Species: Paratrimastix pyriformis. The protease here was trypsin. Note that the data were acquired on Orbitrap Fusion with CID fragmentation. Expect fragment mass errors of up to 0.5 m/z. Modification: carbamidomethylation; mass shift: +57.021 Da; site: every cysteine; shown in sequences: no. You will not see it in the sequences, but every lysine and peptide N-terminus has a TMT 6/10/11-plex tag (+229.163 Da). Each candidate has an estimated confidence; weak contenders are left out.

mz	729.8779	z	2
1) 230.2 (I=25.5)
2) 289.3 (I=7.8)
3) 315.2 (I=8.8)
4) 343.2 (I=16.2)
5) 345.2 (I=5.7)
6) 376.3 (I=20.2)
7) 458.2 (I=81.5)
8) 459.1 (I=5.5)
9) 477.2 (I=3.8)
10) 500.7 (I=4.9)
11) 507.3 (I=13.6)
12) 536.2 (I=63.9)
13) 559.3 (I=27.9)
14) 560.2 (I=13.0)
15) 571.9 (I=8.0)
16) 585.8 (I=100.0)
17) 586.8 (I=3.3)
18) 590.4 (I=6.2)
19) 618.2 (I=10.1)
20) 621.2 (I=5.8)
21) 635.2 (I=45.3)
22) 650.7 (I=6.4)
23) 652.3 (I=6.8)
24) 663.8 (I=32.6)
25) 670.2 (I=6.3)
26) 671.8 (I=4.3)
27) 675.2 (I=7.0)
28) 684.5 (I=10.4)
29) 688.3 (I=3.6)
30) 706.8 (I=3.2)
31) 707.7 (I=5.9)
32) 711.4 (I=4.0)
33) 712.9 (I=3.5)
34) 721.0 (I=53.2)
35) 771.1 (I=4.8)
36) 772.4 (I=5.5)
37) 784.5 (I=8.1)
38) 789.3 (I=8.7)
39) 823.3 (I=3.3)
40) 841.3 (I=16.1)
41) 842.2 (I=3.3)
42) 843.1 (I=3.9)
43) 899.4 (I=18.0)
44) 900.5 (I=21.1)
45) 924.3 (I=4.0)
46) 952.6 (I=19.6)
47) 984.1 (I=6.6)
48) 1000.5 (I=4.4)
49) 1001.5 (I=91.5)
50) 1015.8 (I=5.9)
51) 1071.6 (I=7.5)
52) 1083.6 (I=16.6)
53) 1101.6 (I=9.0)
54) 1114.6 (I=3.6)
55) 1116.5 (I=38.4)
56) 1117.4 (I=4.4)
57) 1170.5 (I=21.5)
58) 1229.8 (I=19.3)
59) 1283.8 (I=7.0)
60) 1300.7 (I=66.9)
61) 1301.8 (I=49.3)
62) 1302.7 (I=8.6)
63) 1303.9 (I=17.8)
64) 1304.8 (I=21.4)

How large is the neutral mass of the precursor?
1457.741 Da, i.e. (m/z − 1.00728) × 2.

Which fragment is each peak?
376.3 = y1 | 507.3 = y2 | 670.2 = y3 | 784.5 = y5 | 841.3 = y6 | 1001.5 = y7 | 1116.5 = y8 | 343.2 = b1 | 458.2 = b2 | 618.2 = b3 | 675.2 = b4 | 789.3 = b6 | 952.6 = b7 | 1083.6 = b8 | 652.3 = y3-H2O | 315.2 = a1 | 590.4 = a3 | 721.0 = parent-H2O++ | 459.1 = b2 M+1 | 842.2 = y6 M+1 | 1117.4 = y8 M+1

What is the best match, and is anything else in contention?
  IDCGGGYMK	0.99

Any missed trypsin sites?
It has none.

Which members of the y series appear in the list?
y1, y2, y3, y5, y6, y7 and y8.